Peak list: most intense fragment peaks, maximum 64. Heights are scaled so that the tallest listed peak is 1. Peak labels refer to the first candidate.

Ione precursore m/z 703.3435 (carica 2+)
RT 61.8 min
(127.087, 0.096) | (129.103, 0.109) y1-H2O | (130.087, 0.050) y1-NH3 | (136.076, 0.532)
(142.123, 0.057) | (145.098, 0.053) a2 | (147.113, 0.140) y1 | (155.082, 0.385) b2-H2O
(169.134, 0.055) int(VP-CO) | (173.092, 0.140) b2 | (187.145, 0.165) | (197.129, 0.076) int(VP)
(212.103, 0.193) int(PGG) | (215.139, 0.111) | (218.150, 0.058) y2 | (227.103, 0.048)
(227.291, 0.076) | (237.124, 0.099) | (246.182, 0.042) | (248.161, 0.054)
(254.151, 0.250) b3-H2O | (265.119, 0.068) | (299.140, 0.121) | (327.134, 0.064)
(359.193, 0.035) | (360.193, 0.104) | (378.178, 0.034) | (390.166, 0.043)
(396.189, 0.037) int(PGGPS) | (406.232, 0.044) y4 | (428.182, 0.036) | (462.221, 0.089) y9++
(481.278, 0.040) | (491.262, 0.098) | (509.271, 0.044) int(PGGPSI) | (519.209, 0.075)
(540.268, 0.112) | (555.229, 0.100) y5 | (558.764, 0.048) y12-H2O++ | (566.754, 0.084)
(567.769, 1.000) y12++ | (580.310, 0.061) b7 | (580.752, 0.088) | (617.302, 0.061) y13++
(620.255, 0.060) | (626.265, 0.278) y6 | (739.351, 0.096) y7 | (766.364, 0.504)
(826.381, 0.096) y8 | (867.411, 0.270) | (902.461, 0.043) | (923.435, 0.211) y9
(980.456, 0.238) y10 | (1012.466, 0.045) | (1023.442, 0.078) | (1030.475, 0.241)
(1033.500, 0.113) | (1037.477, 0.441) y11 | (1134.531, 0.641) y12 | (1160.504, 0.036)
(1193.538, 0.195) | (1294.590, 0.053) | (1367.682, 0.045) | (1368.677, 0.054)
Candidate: ATVPGGPSIAC(+45.99)STAK
Assignment confidence: near certain
Calculated mass: 1404.6741 Da; Precursor error: -1.2 ppm; Precursor neutral mass: 1404.672 Da; Order not shown by the fragments: A1-T2, S12-T13

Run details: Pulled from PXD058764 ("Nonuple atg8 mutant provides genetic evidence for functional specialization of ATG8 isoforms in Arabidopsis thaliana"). The analysed material came from Arabidopsis thaliana. Sample details: strain: Col-0; material: seedlings, 7-day-old; extract: streptavidin pull-down of biotinylated proteins, on-bead trypsin digest. Proteins were digested with trypsin. Spectra were recorded on Orbitrap Exploris 480 using HCD fragmentation.